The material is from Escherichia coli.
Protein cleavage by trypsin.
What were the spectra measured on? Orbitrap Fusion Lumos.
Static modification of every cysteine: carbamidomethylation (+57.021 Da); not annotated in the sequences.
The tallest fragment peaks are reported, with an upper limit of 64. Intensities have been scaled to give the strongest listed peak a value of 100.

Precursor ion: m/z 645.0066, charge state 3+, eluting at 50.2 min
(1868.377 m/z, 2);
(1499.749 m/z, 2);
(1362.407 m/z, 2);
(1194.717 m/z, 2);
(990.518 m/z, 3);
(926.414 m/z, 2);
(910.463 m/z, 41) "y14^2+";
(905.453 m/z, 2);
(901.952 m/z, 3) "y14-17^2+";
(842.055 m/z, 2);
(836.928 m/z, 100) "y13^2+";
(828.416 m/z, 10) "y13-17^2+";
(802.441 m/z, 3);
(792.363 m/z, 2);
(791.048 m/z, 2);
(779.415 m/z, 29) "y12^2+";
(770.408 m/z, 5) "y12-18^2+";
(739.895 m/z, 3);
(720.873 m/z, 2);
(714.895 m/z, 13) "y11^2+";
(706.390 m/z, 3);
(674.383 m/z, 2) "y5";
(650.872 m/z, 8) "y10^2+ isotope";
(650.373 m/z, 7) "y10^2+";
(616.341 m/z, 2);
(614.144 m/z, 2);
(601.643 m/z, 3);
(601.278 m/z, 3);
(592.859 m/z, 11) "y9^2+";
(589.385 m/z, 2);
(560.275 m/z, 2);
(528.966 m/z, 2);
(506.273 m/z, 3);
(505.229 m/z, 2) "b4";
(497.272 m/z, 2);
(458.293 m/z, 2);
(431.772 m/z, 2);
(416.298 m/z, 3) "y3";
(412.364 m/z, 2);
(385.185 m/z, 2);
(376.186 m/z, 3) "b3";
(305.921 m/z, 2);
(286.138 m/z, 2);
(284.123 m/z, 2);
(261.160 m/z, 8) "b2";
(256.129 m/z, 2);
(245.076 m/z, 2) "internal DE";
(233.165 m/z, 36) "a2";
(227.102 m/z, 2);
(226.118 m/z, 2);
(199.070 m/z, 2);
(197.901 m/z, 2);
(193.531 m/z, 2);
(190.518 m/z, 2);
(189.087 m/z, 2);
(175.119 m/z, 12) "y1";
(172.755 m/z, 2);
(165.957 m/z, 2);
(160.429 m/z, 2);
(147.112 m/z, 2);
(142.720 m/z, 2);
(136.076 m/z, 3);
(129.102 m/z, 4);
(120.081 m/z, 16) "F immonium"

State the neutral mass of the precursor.
Evaluating 3 × (m/z − 1.00728) gives 1931.998 Da.

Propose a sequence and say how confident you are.
  LFDEEDIQRIEEIKR 0.99

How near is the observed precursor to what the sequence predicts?
A theoretical m/z of 645.0057 puts the error at +1.4 ppm.